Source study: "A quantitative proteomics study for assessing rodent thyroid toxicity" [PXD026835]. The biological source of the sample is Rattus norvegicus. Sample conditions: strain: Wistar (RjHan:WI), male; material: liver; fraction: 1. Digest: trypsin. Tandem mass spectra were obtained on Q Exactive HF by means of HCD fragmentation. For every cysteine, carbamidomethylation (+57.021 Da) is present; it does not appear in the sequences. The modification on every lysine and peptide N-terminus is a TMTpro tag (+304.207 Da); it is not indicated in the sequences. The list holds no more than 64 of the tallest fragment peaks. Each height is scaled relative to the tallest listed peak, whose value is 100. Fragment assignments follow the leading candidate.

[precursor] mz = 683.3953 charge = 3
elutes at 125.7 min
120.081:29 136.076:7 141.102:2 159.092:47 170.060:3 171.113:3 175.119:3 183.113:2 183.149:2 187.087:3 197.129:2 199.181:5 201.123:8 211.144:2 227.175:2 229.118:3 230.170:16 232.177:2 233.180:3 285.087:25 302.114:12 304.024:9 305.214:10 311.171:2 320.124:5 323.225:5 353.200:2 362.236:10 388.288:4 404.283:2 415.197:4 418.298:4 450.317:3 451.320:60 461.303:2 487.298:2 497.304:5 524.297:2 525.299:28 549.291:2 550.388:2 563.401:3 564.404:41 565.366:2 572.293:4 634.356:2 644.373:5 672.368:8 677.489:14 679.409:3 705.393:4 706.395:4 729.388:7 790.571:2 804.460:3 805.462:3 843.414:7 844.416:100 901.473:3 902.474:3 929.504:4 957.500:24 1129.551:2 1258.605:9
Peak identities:
844.416 b5
451.320 y1
159.092 immonium W
564.404 y2
120.081 immonium F
525.299 b2
957.500 b6
677.489 y3
302.114 internal WD
305.214 whole tag
362.236 b1
1258.605 b8
672.368 b3
201.123 internal DI-CO
729.388 b4
136.076 immonium Y
320.124 internal FGD
199.181 internal II-CO
497.304 a2
644.373 a3
415.197 internal DIW
929.504 a6
229.118 internal DI
790.571 y4
227.175 internal II
Leading candidate: GYFGDIWDIILK (confident)
Mods: only the fixed ones
Theoretical neutral mass: 2047.1639 Da
Bonds covered: 10 of 11
Protein: Fatty-acid amide hydrolase 1 (Faah, P97612)
Protein positions: 525-536
Taxon: Rattus norvegicus
Order taken from the database: W7-D8